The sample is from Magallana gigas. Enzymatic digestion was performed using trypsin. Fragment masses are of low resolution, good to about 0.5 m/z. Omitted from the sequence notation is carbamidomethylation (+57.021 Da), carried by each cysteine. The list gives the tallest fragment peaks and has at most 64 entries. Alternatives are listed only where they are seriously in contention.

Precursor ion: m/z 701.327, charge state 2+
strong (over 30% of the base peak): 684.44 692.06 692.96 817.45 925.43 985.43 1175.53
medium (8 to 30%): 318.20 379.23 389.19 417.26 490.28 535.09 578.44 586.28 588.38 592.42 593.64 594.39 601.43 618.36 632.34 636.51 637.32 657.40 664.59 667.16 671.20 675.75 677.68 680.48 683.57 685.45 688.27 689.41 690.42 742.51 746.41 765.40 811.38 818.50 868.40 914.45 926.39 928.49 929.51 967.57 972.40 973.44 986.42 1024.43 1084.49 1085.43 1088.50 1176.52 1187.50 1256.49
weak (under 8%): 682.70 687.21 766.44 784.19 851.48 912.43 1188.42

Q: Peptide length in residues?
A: It contains 12 residues.

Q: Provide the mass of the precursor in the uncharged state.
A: Mass (neutral) 1400.639 Da, computed as (m/z − 1.00728) × 2.

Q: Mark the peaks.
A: b3 = 318.20, y3 or a4 = 389.19, b4 = 417.26, y4 = 490.28, y10++ = 578.44, y5 = 618.36, b6 = 637.32, parent-H2O++ = 692.06, y6 = 765.40, b7 = 784.19, b8 = 912.43, y7 = 928.49, y8 = 985.43, y8 iso1 = 986.42, y9 = 1084.49

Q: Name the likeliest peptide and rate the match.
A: DMAVGYFQTQNK (99%)

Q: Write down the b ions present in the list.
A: b3, b4, b6, b7 and b8.

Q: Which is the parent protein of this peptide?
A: Cytochrome b561 domain-containing protein (A0A8W8NRF7), residues 40 to 51 (not unique: other genes encoding it, 1).

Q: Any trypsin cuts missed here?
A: None.